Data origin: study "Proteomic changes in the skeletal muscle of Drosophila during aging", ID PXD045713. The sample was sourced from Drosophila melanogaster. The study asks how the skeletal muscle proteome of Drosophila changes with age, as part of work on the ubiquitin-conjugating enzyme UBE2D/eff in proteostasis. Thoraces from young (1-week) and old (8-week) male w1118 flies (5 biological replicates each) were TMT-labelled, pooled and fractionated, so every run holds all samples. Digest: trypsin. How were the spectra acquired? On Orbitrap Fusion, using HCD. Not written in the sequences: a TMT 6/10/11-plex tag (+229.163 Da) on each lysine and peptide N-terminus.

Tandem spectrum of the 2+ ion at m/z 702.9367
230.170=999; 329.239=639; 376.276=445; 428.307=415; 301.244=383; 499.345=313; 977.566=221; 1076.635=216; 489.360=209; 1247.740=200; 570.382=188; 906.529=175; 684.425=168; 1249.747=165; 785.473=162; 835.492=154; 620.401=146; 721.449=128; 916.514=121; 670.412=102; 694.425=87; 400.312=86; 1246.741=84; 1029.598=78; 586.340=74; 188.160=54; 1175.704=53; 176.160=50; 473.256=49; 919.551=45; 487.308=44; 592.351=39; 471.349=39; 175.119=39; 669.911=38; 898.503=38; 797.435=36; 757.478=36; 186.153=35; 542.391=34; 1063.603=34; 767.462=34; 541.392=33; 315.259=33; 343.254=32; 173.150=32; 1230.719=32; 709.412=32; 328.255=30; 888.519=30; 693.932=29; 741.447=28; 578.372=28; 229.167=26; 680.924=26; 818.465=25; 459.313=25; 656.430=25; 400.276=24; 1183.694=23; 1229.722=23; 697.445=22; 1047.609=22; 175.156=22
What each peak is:
230.170	whole tag
329.239	b1
376.276	y1
428.307	b2
301.244	a1
499.345	b3
977.566	y7
1076.635	y8
489.360	y2
570.382	b4
906.529	y6
684.425	b5
785.473	b6
835.492	y5
620.401	y3
721.449	y4
916.514	b7
694.425	parent-17(2+)
400.312	a2
1029.598	b8
471.349	a3
898.503	b7-18
757.478	a6
542.391	a4
767.462	b6-18
888.519	y6-18
693.932	parent-18(2+)
818.465	y5-17
656.430	a5
Match: VVAANTMLK (0.99)
Chemical formula: C57[13C]8H115N13[15N]2O16S | Calculated monoisotopic mass: 1403.8576 Da | Precursor error: +0.9 ppm | Matched intensity: 77% | Bonds covered: 8 of 8 | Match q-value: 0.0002 | Neutral mass: 1403.859 Da